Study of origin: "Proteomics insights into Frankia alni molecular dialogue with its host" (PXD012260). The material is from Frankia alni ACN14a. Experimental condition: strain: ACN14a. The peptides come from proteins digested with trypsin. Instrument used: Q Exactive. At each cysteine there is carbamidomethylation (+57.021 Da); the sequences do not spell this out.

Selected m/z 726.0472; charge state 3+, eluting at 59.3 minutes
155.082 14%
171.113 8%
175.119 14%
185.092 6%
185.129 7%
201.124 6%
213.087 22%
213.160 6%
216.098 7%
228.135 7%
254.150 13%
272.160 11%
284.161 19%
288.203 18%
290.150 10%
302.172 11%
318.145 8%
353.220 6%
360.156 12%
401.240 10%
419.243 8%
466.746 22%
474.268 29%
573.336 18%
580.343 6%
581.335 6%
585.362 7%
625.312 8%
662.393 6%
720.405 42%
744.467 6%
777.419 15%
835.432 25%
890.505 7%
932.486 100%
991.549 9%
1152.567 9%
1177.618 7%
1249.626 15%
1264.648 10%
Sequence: GLTVNLLDTPGYPDFVGELR
Conf.: very strong
Modifications: none; Mass error: -0.6 ppm; Explained intensity: 75%; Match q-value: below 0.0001; Protein match: Elongation factor G (FRAAL2131, Q0RNV6); Residues: 61-80; Species: Frankia alni; Neutral mass: 2175.120 Da; Stretches of unproven order: G1-L2, V4-T9, G11-Y12, G17-E18
What each peak is:
175.119	y1
288.203	y2
474.268	y4
573.336	y5
720.405	y6
835.432	y7
932.486	y8
466.746	y8++
1152.567	y10
1249.626	y11
625.312	y11++
171.113	b2
272.160	b3
254.150	b3-H2O
353.220	b4-H2O
580.343	b6-H2O
581.335	b6-NH3
155.082	int PG
185.092	int PD-CO
201.124	int TV
213.087	int PD
228.135	int NL
318.145	int PGY
360.156	int PDF